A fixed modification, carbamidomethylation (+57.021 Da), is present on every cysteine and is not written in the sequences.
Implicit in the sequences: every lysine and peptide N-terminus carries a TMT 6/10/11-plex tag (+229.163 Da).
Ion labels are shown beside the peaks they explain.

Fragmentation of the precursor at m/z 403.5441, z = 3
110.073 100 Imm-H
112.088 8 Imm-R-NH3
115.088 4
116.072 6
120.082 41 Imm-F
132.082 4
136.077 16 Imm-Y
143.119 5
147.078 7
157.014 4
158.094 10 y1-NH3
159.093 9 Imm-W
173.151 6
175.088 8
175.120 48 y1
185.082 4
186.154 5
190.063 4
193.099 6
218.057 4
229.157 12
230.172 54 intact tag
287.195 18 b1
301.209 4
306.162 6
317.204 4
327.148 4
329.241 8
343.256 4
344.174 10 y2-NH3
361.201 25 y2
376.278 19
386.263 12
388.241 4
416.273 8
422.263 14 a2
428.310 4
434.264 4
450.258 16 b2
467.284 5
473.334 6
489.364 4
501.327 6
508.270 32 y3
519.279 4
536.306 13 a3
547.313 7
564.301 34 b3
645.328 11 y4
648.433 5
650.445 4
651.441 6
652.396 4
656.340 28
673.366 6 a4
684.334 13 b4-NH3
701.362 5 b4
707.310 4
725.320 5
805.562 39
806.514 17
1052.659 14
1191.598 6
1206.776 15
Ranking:
1. GYNHFWR (99%)
PTMs: only the fixed ones
Chemical formula: C55[13C]4H78N15[15N]O12
Calculated mass: 1207.6090 Da
Error: +1.2 ppm
Share of listed intensity explained: 59%
Bonds covered: 6 of 6
Protein: Pyruvate dehydrogenase E1 component (pdhA, Q59097)
Position in protein: 127-133
Protein's organism: Cupriavidus necator
Precursor neutral mass: 1207.610 Da
Specificity: one end was not made by the enzyme
Stretches of unproven order: none

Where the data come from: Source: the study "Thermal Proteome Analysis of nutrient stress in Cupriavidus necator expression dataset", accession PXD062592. The sample derives from Cupriavidus necator H16. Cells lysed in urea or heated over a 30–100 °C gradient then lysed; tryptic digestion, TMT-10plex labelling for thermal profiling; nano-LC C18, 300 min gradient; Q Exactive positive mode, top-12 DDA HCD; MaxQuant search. Experimental condition: strain: H16; material: cells. The peptides result from digestion with trypsin. The instrument used was Q Exactive. Note that fragments of known charge are reported as if singly charged.